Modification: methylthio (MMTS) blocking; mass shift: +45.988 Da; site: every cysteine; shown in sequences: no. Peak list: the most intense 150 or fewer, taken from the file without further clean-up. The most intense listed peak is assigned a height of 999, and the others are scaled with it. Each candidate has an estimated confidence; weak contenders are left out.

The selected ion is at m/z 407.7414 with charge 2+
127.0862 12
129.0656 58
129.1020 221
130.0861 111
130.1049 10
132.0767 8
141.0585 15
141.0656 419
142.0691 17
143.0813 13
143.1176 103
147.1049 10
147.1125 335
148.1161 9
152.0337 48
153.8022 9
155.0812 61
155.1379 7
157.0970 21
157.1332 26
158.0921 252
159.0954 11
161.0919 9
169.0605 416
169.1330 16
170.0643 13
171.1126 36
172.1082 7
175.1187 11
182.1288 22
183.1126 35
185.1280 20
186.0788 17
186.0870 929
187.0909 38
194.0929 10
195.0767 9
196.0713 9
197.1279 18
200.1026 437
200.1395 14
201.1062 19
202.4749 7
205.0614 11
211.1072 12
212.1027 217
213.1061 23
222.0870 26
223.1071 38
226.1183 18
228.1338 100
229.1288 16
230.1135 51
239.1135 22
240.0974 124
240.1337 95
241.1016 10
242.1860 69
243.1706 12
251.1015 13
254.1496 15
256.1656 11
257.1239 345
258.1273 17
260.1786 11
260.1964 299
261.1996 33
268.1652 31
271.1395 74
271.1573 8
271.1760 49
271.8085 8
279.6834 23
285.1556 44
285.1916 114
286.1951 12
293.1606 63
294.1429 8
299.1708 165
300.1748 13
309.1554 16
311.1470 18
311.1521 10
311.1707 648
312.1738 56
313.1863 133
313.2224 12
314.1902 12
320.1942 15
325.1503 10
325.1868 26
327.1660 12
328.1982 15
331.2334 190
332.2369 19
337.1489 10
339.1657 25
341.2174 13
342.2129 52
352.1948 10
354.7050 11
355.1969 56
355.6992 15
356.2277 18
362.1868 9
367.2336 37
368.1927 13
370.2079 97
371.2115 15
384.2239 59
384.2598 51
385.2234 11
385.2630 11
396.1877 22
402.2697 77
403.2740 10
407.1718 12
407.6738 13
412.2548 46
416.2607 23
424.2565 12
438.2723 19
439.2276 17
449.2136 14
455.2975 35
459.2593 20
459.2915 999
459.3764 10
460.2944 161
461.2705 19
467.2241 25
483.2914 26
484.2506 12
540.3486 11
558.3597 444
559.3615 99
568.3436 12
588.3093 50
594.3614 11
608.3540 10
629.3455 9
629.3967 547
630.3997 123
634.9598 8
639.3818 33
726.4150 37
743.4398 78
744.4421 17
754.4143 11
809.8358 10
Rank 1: ANAVGAALK - 99%
Molecular formula: C35H63N11O11; Error: -3.2 ppm; Share of listed intensity explained: 69%; Bonds covered: 8 of 8; Source protein: Uncharacterized protein (AXG93_399s1250, A0A176WL04); Protein's organism: Marchantia polymorpha; Measured neutral mass: 813.468 Da
Identified fragments:
| m/z | ion |
|---|---|
| 147.1125 | y1 +K |
| 260.1964 | y2 +L |
| 331.2334 | y3 +A |
| 402.2697 | y4 +A |
| 459.2915 | y5 +G |
| 558.3597 | y6 +V |
| 279.6834 | y6++ |
| 629.3967 | y7 +A |
| 743.4398 | y8 +N |
| 186.0870 | b2 +AN |
| 257.1239 | b3 +A |
| 484.2506 | b6 +VGA |
| 129.1020 | y1-H2O |
| 130.0861 | y1-NH3 |
| 242.1860 | y2-H2O |
| 243.1706 | y2-NH3 |
| 313.2224 | y3-H2O |
| 384.2598 | y4-H2O |
| 726.4150 | y8-NH3 |
| 169.0605 | b2-NH3 |
| 239.1135 | b3-H2O |
| 240.0974 | b3-NH3 |
| 339.1657 | b4-NH3 |
| 396.1877 | b5-NH3 |
| 467.2241 | b6-NH3 |
| 158.0921 | a2 |
| 229.1288 | a3 |
| 129.0656 | internal-GA |
| 143.0813 | internal-AA |
| 143.1176 | internal-AV-CO |
| 157.0970 | internal-VG |
| 157.1332 | internal-AL-CO |
| 171.1126 | internal-AV |
| 185.1280 | internal-AL |
| 200.1026 | internal-GAA |
| 228.1338 | internal-AVG |
| 256.1656 | internal-AAL |
| 285.1556 | internal-NAV |
| 299.1708 | internal-AVGA |
| 313.1863 | internal-GAAL |
| 130.1049 | y1-H2O isotope |
| 148.1161 | y1 isotope |
| 159.0954 | a2 isotope |
| 170.0643 | b2-NH3 isotope |
| 187.0909 | b2 isotope |
| 201.1062 | internal-GAA isotope |
| 241.1016 | b3-NH3 isotope |
| 258.1273 | b3 isotope |
| 261.1996 | y2 isotope |
| 300.1748 | internal-AVGA isotope |
| 314.1902 | internal-GAAL isotope |
| 332.2369 | y3 isotope |
| 385.2630 | y4-H2O isotope |
| 403.2740 | y4 isotope |
| 460.2944 | y5 isotope |
| 559.3615 | y6 isotope |
| 630.3997 | y7 isotope |
| 744.4421 | y8 isotope |

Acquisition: The sample was sourced from Marchantia polymorpha. Digestion: trypsin. Instrument: Orbitrap Exploris 480, HCD.